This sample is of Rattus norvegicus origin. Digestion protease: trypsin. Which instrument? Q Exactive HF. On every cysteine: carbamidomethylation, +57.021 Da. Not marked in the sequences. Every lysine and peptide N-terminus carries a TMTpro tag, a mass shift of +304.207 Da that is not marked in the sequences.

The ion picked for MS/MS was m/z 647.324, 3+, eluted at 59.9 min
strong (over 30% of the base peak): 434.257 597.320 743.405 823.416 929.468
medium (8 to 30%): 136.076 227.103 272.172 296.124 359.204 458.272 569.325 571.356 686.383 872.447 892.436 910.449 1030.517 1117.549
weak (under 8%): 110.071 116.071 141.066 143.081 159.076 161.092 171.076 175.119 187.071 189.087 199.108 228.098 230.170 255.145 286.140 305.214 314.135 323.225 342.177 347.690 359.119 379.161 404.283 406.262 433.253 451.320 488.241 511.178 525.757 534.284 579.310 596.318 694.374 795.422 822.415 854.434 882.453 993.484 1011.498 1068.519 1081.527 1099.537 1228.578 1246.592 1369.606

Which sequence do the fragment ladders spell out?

The neutral mass is 1938.950 Da for the 3+ precursor at m/z 647.324.

Reading from the C-terminal end, the y series starts at water plus a proton (19.018):
y1 175.119: +156.101 = R
y2 272.172: +97.053 = P
y3 359.204: +87.032 = S
y4 458.272: +99.068 = V
y5 571.356: +113.084 = L/I
y6 686.383: +115.027 = D
y7 743.405: +57.022 = G
y8 872.447: +129.042 = E
y9 929.468: +57.021 = G
y10 1030.517: +101.049 = T
y11 1117.549: +87.032 = S
y12 1246.592: +129.043 = E
Interval from the last y ion to the full peptide (MH+): 693.37 = a gap, not read here

b ions, from the N-terminus, starting at a proton (1.007):
b1 434.257: +433.250 = E with the terminal +304.21
b2 597.320: +163.063 = Y
b3 694.374: +97.054 = P
b4 823.416: +129.042 = E
b5 910.449: +87.033 = S
b6 1011.498: +101.049 = T
b7 1068.519: +57.021 = G
b? 1369.606: +301.087 = perhaps D + W (order unknown)

The peptide matched here is EYPESTGEGDLVSPR; its mass is calculated as 1938.950 Da. The masses do not tell L from I, so that choice is not read from the ladders.

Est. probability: 99%
Explained peaks: 136.076 Imm-Y | 141.066 internal TG-H2O | 159.076 internal TG | 161.092 internal ST-CO | 171.076 internal ST-H2O | 175.119 y1 | 187.071 internal GE | 189.087 internal ST | 199.108 internal PE-CO | 227.103 internal PE | 255.145 y2-NH3 | 272.172 y2 | 286.140 internal GDL | 296.124 internal PES-H2O | 305.214 cleaved tag | 314.135 internal PES | 342.177 y3-NH3 | 359.119 internal GEGD | 359.204 y3 | 406.262 a1 | 434.257 b1 | 458.272 y4 | 569.325 a2 | 571.356 y5 | 579.310 b2-H2O | 597.320 b2 | 686.383 y6 | 694.374 b3 | 743.405 y7 | 795.422 a4 | 823.416 b4 | 854.434 y8-H2O | 872.447 y8 | 882.453 a5 | 892.436 b5-H2O | 910.449 b5 | 929.468 y9 | 993.484 b6-H2O | 1011.498 b6 | 1030.517 y10 | 1068.519 b7 | 1099.537 y11-H2O | 1117.549 y11 | 1228.578 y12-H2O | 1246.592 y12 | 1369.606 b10